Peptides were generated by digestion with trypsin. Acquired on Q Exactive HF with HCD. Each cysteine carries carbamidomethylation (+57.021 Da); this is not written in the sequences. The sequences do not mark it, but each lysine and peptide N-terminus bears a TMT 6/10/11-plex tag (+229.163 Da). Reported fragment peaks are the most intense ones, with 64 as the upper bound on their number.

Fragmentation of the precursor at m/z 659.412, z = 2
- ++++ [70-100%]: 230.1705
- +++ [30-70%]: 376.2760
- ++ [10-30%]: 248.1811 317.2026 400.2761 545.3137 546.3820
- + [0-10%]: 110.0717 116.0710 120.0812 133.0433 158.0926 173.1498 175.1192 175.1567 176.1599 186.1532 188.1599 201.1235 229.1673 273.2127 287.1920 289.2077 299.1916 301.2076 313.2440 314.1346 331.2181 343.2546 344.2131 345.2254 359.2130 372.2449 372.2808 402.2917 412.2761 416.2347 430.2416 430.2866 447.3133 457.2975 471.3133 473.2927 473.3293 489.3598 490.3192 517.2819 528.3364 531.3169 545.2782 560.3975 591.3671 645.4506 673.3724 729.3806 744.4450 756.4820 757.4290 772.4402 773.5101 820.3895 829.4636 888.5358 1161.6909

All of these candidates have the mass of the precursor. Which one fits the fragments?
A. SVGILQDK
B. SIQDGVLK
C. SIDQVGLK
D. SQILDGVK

C fits best. b and y ions matched to peaks: 3 for A, 8 for B, 12 for C and 2 for D.

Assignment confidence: very strong
Peak assignments:
cleaved tag: 230.17
a1: 289.21
b1: 317.20
y1: 376.28
a2: 402.29
b2-H2O: 412.28
b2: 430.29
y2: 489.36
b3: 545.31
y3: 546.38
y4: 645.45
b4: 673.37
a5: 744.45
y5-NH3: 756.48
b5: 772.44
y5: 773.51
b6: 829.46
y6: 888.54